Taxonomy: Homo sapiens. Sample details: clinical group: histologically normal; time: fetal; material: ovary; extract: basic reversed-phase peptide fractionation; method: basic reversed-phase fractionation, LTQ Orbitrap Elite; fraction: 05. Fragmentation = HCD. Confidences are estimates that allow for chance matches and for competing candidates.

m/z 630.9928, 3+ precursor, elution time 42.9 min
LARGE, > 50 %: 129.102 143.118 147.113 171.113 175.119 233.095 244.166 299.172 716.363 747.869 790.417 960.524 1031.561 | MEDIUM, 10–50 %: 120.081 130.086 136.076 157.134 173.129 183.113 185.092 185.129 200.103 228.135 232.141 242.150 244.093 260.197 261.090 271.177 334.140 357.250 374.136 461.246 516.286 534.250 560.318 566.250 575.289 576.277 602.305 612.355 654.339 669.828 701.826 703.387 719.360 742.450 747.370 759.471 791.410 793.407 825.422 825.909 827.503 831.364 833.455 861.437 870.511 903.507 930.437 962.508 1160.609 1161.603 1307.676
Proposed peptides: {"VAAGVGEFEAGISKNGQTR": 0.99}
Chemical formula: C80H131N25O28
Calculated monoisotopic mass: 1889.9595 Da
Intensity explained: 45%
Cleavages seen: 14 of 18
Neutral mass: 1889.957 Da
Matched peaks:
y1+	175.119
y4+	461.246
y5+	575.289
y6+	703.387
y7+	790.417
y8+	903.507
y9+	960.524
y10+	1031.561
y10++	516.286
y11+	1160.609
y12+	1307.676
y12++	654.339
y14++	747.370
y16++	825.422
b2+	171.113
b3+	242.150
b4+	299.172
a2+	143.118
a4+	271.177
internal AAG	200.103
internal AGV	228.135
internal GEF	334.140
imm F	120.081
y14++ iso1	747.869
y11+ iso1	1161.603